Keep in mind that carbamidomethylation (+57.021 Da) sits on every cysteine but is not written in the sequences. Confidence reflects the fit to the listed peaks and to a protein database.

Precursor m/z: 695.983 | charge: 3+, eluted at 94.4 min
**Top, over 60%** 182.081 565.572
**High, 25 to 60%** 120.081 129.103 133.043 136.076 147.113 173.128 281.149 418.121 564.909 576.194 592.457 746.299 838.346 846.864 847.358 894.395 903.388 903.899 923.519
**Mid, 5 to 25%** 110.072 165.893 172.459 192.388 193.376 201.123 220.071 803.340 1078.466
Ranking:
  CPCASGLLCQPHSHSLVY (confidence 90%)
Modifications: only the fixed ones | Cleavages seen: 7 of 17 | Protein match: Dickkopf-related protein 3 (DKK3, F6WNA0) | Termini: one end was not made by the enzyme
Fragment ions:
182.081  y1
894.395  b16-H2O²⁺
281.149  y2
746.299  b7
173.128  SL-CO internal
847.358  b15²⁺+i
133.043  a1
418.121  b3
136.076  imm Y
846.864  b15²⁺
903.388  b16²⁺
576.194  b5
838.346  b15-NH3²⁺
803.340  b14²⁺
110.072  imm H
201.123  SL internal

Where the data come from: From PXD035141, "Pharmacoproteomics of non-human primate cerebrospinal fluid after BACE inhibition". The sample was sourced from Macaca mulatta. Sample details: material: cerebrospinal fluid. The peptides come from proteins digested with trypsin. Fragmentation: HCD; instrument: Q Exactive.